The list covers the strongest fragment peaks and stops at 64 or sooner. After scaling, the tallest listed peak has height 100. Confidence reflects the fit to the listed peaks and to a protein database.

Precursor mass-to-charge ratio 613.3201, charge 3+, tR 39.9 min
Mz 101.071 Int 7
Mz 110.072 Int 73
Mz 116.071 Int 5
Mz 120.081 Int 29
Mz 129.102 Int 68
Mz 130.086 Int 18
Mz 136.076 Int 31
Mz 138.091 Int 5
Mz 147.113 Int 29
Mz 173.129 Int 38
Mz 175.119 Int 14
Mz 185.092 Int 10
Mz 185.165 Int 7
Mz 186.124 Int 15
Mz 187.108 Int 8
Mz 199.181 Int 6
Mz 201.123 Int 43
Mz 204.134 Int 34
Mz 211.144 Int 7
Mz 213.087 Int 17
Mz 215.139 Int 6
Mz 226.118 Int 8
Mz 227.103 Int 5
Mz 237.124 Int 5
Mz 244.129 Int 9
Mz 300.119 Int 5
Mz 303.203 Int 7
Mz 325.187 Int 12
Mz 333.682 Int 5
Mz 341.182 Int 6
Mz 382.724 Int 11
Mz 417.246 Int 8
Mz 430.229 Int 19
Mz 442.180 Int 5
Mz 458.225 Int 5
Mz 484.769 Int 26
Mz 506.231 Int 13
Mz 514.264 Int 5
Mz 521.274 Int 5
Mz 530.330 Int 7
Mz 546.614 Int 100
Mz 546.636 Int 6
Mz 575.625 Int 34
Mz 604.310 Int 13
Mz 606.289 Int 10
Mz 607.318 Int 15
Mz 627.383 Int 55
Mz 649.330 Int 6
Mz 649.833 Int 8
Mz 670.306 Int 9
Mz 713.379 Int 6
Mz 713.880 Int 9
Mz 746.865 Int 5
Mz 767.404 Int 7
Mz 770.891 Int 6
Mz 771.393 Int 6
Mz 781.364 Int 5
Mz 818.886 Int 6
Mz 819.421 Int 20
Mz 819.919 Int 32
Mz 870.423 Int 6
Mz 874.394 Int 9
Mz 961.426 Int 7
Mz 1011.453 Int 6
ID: ISPDKDVDGFHPLNVGK
Chance of being right: 0.99
Chemical formula: C82H128N22O26; Intensity explained: 79%; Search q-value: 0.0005; Protein match: Bifunctional protein FolD (folD, P54382); Location: 113-129; Protein's organism: Bacillus subtilis; Precursor neutral mass: 1836.938 Da; Residues the ladder does not order: D6-D8, G9-F10
Interpreted peaks: immonium H at 110.072 | immonium F at 120.081 | y1-H2O at 129.102 | y1-NH3 at 130.086 | y1 at 147.113 | a2 at 173.129 | int. SP at 185.092 | y2-H2O at 186.124 | y2-NH3 at 187.108 | b2 at 201.123 | y2 at 204.134 | int. PL at 211.144 | int. PD at 213.087 | int. DK at 244.129 | int. SPD at 300.119 | y3 at 303.203 | int. PLN at 325.187 | int. PDK at 341.182 | y7(2+) at 382.724 | y4 at 417.246 | int. DKDV at 458.225 | y9(2+) at 484.769 | y14(3+) at 514.264 | y5 at 530.330 | y15(3+) at 546.614 | y16(3+) at 575.625 | b11(2+) at 606.289 | prec-H2O(3+) at 607.318 | y6 at 627.383 | y12(2+) at 649.330 | y12(2+) iso1 at 649.833 | int. PDKDVD at 670.306 | y13(2+) at 713.379 | y13(2+) iso1 at 713.880 | y14(2+) at 770.891 | y14(2+) iso1 at 771.393 | y15(2+) at 819.421 | y15(2+) iso1 at 819.919 | b8 at 870.423

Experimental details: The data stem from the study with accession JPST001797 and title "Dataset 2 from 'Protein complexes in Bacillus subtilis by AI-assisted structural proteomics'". Organism of origin: Bacillus subtilis subsp. subtilis str. 168. Whole-cell crosslinking mass spectrometry maps protein-protein interactions in Bacillus subtilis. Cells were crosslinked in suspension with the cleavable crosslinker DSSO, lysed, and this dataset covers the cell debris (insoluble) proteome, digested, enriched and fractionated by strong cation exchange and peptide size exclusion chromatography. Interactions were used to validate AlphaFold-Multimer structural models. Proteolysis: trypsin. Data were collected on Q Exactive HF.